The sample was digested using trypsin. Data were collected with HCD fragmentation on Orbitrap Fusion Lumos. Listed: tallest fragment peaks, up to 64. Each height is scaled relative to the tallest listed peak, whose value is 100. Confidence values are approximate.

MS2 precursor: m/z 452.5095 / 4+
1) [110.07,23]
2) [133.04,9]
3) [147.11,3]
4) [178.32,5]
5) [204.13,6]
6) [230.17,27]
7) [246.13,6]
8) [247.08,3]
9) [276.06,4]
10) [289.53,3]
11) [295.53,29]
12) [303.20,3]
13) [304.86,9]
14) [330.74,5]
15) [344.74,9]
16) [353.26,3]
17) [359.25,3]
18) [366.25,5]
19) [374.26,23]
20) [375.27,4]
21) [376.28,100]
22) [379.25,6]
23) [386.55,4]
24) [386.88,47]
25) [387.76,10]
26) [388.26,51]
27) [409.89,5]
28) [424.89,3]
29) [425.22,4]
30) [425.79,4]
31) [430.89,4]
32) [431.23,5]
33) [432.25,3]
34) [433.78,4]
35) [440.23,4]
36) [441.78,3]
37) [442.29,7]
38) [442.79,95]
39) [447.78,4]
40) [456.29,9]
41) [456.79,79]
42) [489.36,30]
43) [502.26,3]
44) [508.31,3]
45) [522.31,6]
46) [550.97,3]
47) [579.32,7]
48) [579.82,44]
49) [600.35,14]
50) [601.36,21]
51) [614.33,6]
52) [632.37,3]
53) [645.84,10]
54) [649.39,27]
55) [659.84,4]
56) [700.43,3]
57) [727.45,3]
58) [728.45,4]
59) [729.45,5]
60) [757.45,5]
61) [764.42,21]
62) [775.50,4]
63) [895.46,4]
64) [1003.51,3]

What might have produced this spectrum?
(tmt)-K(tmt)TSHMDC(cam)IK(tmt)
Est. probability: 0.99

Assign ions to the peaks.
110.07 imm(H)
133.04 imm(C(cam))
230.17 whole tag
247.08 internal MD
276.06 internal DC(cam)
304.86 b4+++
344.74 b2++
359.25 y1-NH3
376.28 y1
379.25 b3-H2O++
386.88 b6+++
388.26 b3++
440.23 b7+++
447.78 b4-H2O++
456.79 b4++
489.36 y2
522.31 b5++
579.82 b6++
632.37 y3-NH3
649.39 y3
659.84 b7++
764.42 y4
775.50 b3
895.46 y5

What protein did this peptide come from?
Serotransferrin (TF, Q29443, Bos taurus), residues 60 to 68.

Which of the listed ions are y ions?
y1, y2, y3, y4 and y5.

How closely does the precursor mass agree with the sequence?
Error -0.6 ppm vs. calculated m/z 452.5098.